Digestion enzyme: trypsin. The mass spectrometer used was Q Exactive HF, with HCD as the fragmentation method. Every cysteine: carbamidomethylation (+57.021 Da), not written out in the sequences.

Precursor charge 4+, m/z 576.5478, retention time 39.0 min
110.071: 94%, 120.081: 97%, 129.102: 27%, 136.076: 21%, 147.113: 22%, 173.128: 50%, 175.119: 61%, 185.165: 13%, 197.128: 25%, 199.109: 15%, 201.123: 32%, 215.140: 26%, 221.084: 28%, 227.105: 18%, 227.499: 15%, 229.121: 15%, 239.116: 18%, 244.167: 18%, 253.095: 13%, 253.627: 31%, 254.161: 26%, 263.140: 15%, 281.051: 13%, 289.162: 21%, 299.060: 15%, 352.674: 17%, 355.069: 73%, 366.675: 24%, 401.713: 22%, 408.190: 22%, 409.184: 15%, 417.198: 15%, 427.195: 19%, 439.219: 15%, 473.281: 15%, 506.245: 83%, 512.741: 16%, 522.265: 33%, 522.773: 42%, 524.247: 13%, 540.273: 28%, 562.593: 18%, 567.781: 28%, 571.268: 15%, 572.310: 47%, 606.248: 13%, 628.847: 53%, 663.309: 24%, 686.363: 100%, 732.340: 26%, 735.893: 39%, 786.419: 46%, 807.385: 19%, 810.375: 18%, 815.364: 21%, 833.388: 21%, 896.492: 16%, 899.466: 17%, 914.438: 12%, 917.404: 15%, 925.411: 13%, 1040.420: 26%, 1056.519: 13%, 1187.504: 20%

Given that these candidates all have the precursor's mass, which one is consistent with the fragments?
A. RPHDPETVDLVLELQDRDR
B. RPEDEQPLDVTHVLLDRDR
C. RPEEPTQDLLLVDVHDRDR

A, namely RPHDPETVDLVLELQDRDR. b and y ion matches: 17 for A, 3 for B and 3 for C.

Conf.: 99%
Fragment matches: 686.363 (y11++); 110.071 (immonium H); 506.245 (b4); 175.119 (y1); 628.847 (y10++); 173.128 (internal-TV-CO); 572.310 (y9++); 786.419 (y13++); 522.773 (y8++); 735.893 (y12++); 201.123 (internal-TV); 253.627 (b4++); 732.340 (b6); 254.161 (b2); 366.675 (b6++); 401.713 (y6++); 408.190 (b7-H2O++); 833.388 (b7); 899.466 (y15++); 417.198 (b7++); 1056.519 (b18-NH3++); 253.095 (internal-HD); 524.247 (b9++); 914.438 (b8-H2O)
Further peaks fit a co-eluting peptide: HTTSIFDDFSHYEK (3+, m/z 576.26): 147.113 (y1); 427.195 (b4); 439.219 (y3); 540.273 (b5); 663.309 (y5); 810.375 (y6); 917.404 (b8); 1187.504 (y9)